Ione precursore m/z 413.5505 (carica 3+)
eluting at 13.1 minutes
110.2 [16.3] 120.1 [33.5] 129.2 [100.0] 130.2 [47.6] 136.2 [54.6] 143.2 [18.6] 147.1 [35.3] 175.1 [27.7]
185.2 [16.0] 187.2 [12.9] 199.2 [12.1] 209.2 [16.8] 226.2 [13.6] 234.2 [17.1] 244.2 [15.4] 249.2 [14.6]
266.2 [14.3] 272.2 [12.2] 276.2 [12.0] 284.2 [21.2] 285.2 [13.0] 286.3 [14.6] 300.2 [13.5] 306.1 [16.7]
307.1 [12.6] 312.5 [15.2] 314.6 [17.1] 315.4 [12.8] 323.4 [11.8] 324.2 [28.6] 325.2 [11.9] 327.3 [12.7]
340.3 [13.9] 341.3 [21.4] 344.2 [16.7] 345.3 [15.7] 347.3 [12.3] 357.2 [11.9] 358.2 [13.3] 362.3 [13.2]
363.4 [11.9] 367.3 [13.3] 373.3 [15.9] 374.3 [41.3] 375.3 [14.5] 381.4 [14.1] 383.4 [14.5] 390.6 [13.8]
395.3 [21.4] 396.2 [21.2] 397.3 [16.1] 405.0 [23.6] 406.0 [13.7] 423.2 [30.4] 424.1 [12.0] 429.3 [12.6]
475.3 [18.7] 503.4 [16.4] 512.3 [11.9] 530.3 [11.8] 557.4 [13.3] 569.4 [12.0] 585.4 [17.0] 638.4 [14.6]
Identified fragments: 147.1 y1, 234.2 y2, 362.3 y3, 475.3 y4, 638.4 y5, 429.3 b4, 530.3 b5, 503.4 b9++, 286.3 a3, 129.2 y1-H2O or b2++, 136.2 imm. Y
Ranking:
* KQGDTAYLQSK (prob. 0.99)
Molecular formula: C53H87N15O19
Matched intensity: 25%
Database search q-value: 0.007
From protein: MAM and LDL-receptor class A domain-containing protein 1-like (A0A913XHN7)
Protein positions: 1561-1571
Species: Exaiptasia diaphana

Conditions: Species of origin: Exaiptasia diaphana. Sample conditions: material: host tissue fraction (symbionts removed). The protease here was trypsin. Recorded with HCD fragmentation (instrument: Orbitrap Fusion Lumos). Expect fragment mass errors of up to 0.5 m/z.